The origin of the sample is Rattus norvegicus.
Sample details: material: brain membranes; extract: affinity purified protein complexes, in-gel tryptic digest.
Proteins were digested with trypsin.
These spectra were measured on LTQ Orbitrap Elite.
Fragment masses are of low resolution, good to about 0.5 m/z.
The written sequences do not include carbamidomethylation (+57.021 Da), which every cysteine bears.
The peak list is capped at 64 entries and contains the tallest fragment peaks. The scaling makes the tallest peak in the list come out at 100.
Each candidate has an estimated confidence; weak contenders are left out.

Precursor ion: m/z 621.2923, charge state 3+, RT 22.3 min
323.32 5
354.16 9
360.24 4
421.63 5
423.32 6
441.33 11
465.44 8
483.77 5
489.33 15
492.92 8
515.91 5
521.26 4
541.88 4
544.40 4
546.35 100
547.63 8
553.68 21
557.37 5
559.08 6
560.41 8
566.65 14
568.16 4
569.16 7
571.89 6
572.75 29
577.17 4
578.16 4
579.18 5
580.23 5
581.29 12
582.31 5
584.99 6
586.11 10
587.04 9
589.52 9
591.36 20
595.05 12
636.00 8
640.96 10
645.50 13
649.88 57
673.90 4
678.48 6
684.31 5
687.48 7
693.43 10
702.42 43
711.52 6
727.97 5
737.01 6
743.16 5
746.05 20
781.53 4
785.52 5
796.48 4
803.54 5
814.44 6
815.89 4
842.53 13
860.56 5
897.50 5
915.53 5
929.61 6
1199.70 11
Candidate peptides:
#1 AGGPASGTGSATSGGTVGEQGR [99%]
Chemical formula: C72H120N26O32 | Precursor mass error: -0.6 ppm | Bonds covered: 12 of 21 | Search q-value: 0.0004 | Protein match: Gap junction gamma-2 protein (Gjc2, Q80XF7) | Location: 388-409 | Protein's organism: Rattus norvegicus
Labelled peaks: 354.16 b5; 360.24 y3; 423.32 b6-H2O; 441.33 b6; 489.33 y4; 546.35 y5; 560.41 y12²⁺; 581.29 b8-H2O; 582.31 b8-H2O 13C; 595.05 y13-H2O²⁺; 645.50 y6; 649.88 b17-H2O²⁺; 687.48 b18²⁺; 702.42 y16-H2O²⁺; 711.52 y16²⁺; 746.05 y17-H2O²⁺; 785.52 y8-H2O; 796.48 b11-H2O; 803.54 y8; 814.44 b11; 815.89 b20²⁺; 842.53 y9-H2O; 860.56 y9; 897.50 b12-H2O; 915.53 b12; 929.61 y10-H2O; 1199.70 b16-H2O